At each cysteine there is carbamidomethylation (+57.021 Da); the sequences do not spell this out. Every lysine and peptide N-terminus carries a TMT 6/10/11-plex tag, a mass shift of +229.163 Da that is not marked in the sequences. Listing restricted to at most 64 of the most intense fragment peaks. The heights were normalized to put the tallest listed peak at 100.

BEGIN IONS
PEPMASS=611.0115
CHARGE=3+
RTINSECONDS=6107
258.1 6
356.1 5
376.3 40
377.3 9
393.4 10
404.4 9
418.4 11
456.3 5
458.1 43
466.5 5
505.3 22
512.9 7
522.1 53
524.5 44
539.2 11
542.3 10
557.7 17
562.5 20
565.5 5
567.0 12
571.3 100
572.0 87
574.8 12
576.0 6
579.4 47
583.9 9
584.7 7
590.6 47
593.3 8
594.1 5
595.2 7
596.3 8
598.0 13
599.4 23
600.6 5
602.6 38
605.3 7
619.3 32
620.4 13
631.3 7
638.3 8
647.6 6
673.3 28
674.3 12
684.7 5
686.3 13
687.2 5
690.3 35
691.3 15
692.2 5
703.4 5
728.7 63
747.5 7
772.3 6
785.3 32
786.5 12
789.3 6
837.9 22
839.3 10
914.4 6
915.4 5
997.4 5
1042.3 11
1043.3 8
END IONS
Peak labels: 376.3: y1, 377.3: y1 isotope, 458.1: b2 or b6²⁺, 505.3: y2, 512.9: b7-H2O²⁺, 522.1: b7²⁺, 539.2: b3-H2O, 562.5: b8-H2O²⁺, 571.3: b8²⁺, 598.0: b9-H2O²⁺, 619.3: y3, 620.4: y3 isotope, 673.3: y4-NH3, 674.3: y4-NH3 isotope, 686.3: b4, 690.3: y4, 691.3: y4 isotope, 728.7: b11²⁺, 785.3: b5, 786.5: b5 isotope, 789.3: y5, 914.4: b6
Interpretation: LDVEVEQVANEK
How sure: almost certain
Other contenders: n/a
Mods: only the fixed ones
Precursor error: -0.7 ppm
Matched intensity: 51%
Backbone bonds with an ion: 8 of 11
Protein's organism: Homo sapiens
Precursor neutral mass: 1830.013 Da

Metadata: Source organism: Homo sapiens. Experimental condition: run type: fraction series; material: hiPSC-derived pancreatic endocrine cells and adult pancreatic islets (mixed in TMT pool); extract: basic pH reversed-phase peptide fraction. The digesting enzyme was trypsin. Which instrument and fragmentation? Orbitrap Fusion and CID. Fragment m/z values are accurate only to about 0.5.